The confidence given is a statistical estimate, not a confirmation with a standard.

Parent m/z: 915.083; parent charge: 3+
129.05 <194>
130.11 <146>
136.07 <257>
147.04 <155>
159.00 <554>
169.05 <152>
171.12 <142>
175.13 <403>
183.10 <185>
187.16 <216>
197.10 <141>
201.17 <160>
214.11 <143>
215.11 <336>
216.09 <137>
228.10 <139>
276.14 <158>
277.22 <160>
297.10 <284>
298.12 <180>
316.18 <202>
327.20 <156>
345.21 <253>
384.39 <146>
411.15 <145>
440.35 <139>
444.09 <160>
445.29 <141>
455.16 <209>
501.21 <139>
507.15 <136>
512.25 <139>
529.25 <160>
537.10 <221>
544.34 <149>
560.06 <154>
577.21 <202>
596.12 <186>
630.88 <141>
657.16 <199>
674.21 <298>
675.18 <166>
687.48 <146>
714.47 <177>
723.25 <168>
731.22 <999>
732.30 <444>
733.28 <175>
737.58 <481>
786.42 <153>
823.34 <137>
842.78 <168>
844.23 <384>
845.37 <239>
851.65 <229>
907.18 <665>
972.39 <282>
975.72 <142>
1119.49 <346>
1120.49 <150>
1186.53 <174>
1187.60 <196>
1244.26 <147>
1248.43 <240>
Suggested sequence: no confident match

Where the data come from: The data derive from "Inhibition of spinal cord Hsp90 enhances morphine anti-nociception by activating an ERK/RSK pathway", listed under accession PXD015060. Taxonomy: Mus musculus. Experimental condition: material: spinal cord lysate; extract: SDS-PAGE gel slice, in-gel trypsin digest. The experiment used Orbitrap Fusion Lumos as its mass spectrometer. The fragment scans are low resolution (about ±0.5 m/z).